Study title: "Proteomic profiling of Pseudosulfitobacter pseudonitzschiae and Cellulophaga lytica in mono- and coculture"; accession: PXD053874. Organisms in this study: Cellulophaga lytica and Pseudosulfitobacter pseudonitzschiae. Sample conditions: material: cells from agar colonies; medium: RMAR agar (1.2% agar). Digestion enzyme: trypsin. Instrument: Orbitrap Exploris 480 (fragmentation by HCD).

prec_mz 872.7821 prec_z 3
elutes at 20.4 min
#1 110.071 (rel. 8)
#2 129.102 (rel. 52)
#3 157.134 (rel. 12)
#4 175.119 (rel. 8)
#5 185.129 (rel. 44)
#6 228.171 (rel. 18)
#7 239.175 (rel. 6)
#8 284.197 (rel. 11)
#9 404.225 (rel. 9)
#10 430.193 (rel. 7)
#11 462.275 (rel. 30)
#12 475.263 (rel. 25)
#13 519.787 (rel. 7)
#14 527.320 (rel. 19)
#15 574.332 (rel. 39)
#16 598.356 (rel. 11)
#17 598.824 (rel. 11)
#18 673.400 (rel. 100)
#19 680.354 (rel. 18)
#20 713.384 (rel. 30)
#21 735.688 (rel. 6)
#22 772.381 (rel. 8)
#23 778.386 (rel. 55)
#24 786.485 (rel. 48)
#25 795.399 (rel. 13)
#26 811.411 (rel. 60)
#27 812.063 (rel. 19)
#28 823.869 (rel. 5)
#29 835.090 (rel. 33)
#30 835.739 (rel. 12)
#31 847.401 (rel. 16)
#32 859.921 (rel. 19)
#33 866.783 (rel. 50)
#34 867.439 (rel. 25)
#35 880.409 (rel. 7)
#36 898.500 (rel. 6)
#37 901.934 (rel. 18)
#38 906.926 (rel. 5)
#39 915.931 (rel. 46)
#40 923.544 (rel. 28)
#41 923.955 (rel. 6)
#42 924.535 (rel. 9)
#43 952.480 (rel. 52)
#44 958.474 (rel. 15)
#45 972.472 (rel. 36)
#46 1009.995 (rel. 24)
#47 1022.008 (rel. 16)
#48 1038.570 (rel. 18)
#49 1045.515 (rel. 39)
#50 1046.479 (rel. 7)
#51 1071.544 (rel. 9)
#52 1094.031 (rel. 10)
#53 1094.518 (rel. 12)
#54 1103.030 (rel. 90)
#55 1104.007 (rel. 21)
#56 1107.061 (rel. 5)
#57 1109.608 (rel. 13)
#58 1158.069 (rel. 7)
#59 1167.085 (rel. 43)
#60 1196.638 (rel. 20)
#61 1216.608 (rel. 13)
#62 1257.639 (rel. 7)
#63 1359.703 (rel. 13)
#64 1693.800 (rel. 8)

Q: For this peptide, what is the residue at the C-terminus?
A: Arginine, symbol R.

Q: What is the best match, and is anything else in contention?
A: IAVKDADGKETEYSADHIVVATGAR (99%)

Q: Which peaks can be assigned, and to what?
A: [(110.071, "Imm-H"), (157.134, "a2"), (175.119, "y1"), (185.129, "b2"), (228.171, "internal VK"), (284.197, "b3"), (404.225, "y4"), (430.193, "internal KDAD"), (462.275, "y9^2+"), (475.263, "y5"), (519.787, "y10^2+"), (527.320, "b5"), (574.332, "y6"), (598.356, "b6"), (598.824, "y12^2+"), (673.400, "y7"), (680.354, "y13^2+"), (713.384, "b7"), (778.386, "y22^3+"), (786.485, "y8"), (795.399, "y15^2+"), (811.411, "y23^3+"), (835.090, "y24^3+"), (847.401, "b16^2+"), (859.921, "y16^2+"), (866.783, "parent-18^3+"), (898.500, "b9"), (906.926, "b17-18^2+"), (915.931, "b17^2+"), (923.544, "y9"), (952.480, "y18^2+"), (972.472, "b18^2+"), (1009.995, "y19^2+"), (1022.008, "b19^2+"), (1038.570, "y10"), (1045.515, "y20^2+"), (1071.544, "b20^2+"), (1094.031, "y21-18^2+"), (1094.518, "y21-17^2+"), (1103.030, "y21^2+"), (1107.061, "b21^2+"), (1109.608, "y11"), (1158.069, "y22-18^2+"), (1196.638, "y12"), (1216.608, "y23^2+"), (1257.639, "b12"), (1359.703, "y13"), (1693.800, "b16")]